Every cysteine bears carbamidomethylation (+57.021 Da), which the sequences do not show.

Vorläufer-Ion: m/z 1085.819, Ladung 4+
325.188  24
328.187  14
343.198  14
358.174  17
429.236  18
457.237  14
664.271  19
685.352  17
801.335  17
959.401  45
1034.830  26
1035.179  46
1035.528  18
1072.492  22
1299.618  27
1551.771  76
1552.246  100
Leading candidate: VEVTQQVLQTLPEENYQVLHFLTAFLVQISAHCDQNK (60%)
Observed mass: 4339.247 Da
Marked peaks:
325.188  24 int(LQT-18)
328.187  14 b3
343.198  14 int(LQT)
358.174  17 int(TQQ)
429.236  18 b4
457.237  14 ?
664.271  19 y5
685.352  17 b6
801.335  17 y6
959.401  45 y8
1034.830  26 ?
1035.179  46 ?
1035.528  18 ?
1072.492  22 y9
1299.618  27 y11
1551.771  76 ?
1552.246  100 ?

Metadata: Material from Mus musculus was analysed. The study asks how glucose availability shapes the cargo of extracellular vesicles released by gastric cancer cells. GAN-KP mouse gastric cancer cells were cultured in normal glucose, high glucose or long-term high glucose (a model of chronic diabetes), and EVs from the conditioned media were profiled by proteomics and transcriptomics. Sample details: strain: GAN-KP gastric cancer cells; material: extracellular vesicles from conditioned medium. Enzymatic digestion was performed using trypsin. Instrument used: Q Exactive.